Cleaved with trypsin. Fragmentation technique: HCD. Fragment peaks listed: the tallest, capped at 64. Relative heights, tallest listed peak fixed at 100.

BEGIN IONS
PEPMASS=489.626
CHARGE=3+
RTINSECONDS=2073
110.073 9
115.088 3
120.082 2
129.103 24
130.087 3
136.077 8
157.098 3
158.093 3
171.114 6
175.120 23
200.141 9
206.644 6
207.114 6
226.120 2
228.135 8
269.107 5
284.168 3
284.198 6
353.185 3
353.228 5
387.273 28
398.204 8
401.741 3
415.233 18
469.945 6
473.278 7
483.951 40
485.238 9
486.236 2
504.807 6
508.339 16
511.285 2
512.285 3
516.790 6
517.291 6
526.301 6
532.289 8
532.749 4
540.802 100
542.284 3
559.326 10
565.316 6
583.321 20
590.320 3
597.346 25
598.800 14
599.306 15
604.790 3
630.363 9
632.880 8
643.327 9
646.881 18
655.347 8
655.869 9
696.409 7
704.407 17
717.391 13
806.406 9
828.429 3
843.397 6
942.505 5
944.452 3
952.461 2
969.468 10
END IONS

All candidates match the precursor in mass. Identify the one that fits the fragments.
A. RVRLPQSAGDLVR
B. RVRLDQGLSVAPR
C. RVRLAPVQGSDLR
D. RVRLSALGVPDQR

RVRLPQSAGDLVR, labeled A. Matched b and y ions stand at 10 for A, 5 for B, 5 for C and 5 for D.

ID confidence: 99%
Fragment assignments: b10^2 at 540.802, precursor-NH3^3 at 483.951, y3 at 387.273, b11^2 at 597.346, y1 at 175.120, b12^2 at 646.881, b4-NH3 at 508.339, y7 at 717.391, y5 at 559.326, y6 at 630.363, b10-NH3^2 at 532.289, b3^2 at 206.644, y9 at 942.505, y1-NH3 at 158.093, y8-NH3 at 828.429, PQ internal at 226.120